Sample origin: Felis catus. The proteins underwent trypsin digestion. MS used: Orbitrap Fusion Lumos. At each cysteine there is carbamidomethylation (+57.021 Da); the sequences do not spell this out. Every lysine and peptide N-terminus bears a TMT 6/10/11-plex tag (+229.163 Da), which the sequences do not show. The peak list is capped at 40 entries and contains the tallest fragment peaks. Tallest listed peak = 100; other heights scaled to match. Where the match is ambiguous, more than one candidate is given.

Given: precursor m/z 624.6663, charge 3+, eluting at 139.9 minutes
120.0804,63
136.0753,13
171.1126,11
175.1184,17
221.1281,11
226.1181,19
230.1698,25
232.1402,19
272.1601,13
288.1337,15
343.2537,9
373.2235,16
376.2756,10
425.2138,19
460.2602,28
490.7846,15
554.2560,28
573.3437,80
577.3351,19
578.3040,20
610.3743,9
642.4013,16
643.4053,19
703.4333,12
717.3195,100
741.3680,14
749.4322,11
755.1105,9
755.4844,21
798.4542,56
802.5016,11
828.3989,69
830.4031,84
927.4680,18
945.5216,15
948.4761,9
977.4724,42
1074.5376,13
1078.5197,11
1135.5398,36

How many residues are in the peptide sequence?
Number of residues: 13.

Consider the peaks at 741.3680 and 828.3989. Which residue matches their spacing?
Taking the difference yields 87.0309, in agreement with serine (S), residue mass 87.0320.

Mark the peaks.
175.12 -> y1 +R, 578.30 -> y4 +FQQ, 741.37 -> y5 +Y, 828.40 -> y6 +S, 927.47 -> y7 +V, 1074.54 -> y8 +F, 460.26 -> b2 +TE, 573.34 -> b3 +L, 798.45 -> b5 +PQ, 945.52 -> b6 +F, 120.08 -> Imm-F, 136.08 -> Imm-Y, 230.17 -> whole tag

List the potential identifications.
* TELPQFVSYFQQR [very high, 99%]

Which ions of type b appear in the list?
b2, b3, b5 and b6.

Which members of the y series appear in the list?
y1, y4, y5, y6, y7 and y8.

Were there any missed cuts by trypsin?
No missed sites.